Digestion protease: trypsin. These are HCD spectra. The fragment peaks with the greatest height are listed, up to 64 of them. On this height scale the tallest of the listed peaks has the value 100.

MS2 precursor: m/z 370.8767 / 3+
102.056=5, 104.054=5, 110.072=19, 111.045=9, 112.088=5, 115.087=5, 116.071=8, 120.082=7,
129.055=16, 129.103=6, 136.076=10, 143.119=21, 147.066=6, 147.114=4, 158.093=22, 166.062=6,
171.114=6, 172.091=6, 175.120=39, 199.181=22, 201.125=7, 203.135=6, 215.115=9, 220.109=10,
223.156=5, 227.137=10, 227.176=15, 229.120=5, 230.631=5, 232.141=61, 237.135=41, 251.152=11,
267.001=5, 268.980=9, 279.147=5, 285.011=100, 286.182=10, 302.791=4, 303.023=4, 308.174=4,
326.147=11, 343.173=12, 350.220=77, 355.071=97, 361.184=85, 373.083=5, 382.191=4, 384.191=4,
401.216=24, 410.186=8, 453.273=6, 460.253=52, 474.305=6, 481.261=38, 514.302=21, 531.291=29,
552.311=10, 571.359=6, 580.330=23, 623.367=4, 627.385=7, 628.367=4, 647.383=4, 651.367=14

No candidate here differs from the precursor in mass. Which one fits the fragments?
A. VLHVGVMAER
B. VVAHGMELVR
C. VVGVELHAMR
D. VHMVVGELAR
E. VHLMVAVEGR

The answer is E. How many b and y ions does each candidate match? 2 for A, 1 for B, 1 for C, 2 for D and 11 for E.

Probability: 99%
Annotation: 102.056 [imm E]; 104.054 [imm M]; 110.072 [imm H]; 112.088 [imm R-NH3]; 143.119 [int VA-CO]; 158.093 [y(1)-NH3]; 171.114 [int VA]; 172.091 [y(3)-H2O++]; 175.120 [y(1)]; 201.125 [int VE-CO]; 215.115 [y(2)-NH3]; 223.156 [int HL-CO]; 229.120 [int VE]; 230.631 [y(4)++]; 232.141 [y(2)]; 237.135 [b(2)]; 251.152 [int HL]; 343.173 [y(3)-H2O]; 350.220 [b(3)]; 361.184 [y(3)]; 382.191 [int HLM]; 460.253 [y(4)]; 481.261 [b(4)]; 531.291 [y(5)]; 580.330 [b(5)]; 651.367 [b(6)]